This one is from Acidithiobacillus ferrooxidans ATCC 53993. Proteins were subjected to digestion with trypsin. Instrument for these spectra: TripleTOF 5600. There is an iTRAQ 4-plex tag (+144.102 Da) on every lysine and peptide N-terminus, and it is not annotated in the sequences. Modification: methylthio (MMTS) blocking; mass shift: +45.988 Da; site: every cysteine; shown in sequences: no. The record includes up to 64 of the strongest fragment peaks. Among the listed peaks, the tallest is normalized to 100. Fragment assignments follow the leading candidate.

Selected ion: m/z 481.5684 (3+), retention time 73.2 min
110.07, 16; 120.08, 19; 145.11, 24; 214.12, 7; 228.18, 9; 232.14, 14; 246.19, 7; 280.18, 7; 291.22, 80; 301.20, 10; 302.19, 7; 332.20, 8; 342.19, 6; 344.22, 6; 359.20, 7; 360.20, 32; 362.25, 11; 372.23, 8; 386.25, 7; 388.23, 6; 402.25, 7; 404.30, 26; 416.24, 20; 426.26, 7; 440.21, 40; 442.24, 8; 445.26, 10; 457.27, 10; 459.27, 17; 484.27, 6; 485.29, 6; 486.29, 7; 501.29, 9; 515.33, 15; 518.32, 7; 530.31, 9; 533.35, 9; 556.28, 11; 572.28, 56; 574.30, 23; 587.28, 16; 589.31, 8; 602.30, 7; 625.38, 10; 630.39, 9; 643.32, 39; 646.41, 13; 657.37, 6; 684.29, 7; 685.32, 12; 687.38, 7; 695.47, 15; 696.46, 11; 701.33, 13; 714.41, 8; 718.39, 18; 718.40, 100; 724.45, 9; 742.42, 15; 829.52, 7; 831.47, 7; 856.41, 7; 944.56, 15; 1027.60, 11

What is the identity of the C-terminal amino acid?
Lysine (K)

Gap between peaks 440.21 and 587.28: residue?
The match is phenylalanine (F): gap 147.07, residue mass 147.07.

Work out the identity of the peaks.
120.08 = Imm-F; 232.14 = b1; 291.22 = y1; 342.19 = b2-H2O; 360.20 = b2; 440.21 = y2; 572.28 = b4; 587.28 = y3; 643.32 = b5; 701.33 = y4

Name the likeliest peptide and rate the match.
SQPDAVNFCK (near certain, 99%)

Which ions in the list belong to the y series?
y1, y2, y3 and y4.

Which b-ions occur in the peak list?
b1, b2, b4 and b5.

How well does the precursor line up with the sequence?
Referenced to the computed m/z of 481.5719, the error is -7.2 ppm.